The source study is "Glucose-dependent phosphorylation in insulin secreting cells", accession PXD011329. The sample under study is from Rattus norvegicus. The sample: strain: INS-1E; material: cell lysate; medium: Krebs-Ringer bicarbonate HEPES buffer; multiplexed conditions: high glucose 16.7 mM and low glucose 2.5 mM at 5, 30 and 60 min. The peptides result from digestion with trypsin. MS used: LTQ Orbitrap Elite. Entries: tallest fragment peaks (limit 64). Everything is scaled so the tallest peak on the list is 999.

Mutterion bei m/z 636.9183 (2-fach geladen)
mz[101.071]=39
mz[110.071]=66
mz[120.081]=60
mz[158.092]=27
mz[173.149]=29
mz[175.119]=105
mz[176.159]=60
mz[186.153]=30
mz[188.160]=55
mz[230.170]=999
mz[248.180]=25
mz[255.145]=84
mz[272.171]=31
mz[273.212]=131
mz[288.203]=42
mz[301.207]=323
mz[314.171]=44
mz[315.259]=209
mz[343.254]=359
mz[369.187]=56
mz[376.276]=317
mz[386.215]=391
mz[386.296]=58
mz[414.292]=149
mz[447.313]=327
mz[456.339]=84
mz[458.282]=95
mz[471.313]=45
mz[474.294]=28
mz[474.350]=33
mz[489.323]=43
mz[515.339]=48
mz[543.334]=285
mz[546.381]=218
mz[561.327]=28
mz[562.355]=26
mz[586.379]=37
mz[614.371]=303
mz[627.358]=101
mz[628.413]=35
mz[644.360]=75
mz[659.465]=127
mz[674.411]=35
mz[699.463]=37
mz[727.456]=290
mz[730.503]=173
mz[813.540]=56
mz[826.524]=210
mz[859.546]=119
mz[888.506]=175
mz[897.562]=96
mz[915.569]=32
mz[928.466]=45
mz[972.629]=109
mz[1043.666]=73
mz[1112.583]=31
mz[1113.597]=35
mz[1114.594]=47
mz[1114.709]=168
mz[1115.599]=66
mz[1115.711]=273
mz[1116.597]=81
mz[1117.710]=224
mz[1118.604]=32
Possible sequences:
- [TMT6plex]-ALEALVAK[TMT6plex] (very high, 99%)
PTMs: a TMT 6/10/11-plex tag on the N-terminus and a TMT 6/10/11-plex tag on K8
Molecular formula: C53[13C]8H107N11[15N]2O15
Calculated monoisotopic mass: 1271.8219 Da
Bonds covered: 7 of 7
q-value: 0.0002
Neutral mass: 1271.822 Da
Order not fixed by the main ion series: none
Assignments: 230.170 [tag ion]; 273.212 [a1]; 301.207 [b1]; 314.171 [internal-LEA]; 376.276 [y1]; 386.296 [a2]; 414.292 [b2]; 447.313 [y2]; 515.339 [a3]; 543.334 [b3]; 546.381 [y3]; 586.379 [a4]; 614.371 [b4]; 659.465 [y4]; 699.463 [a5]; 727.456 [b5]; 730.503 [y5]; 826.524 [b6]; 859.546 [y6]; 897.562 [b7]; 972.629 [y7]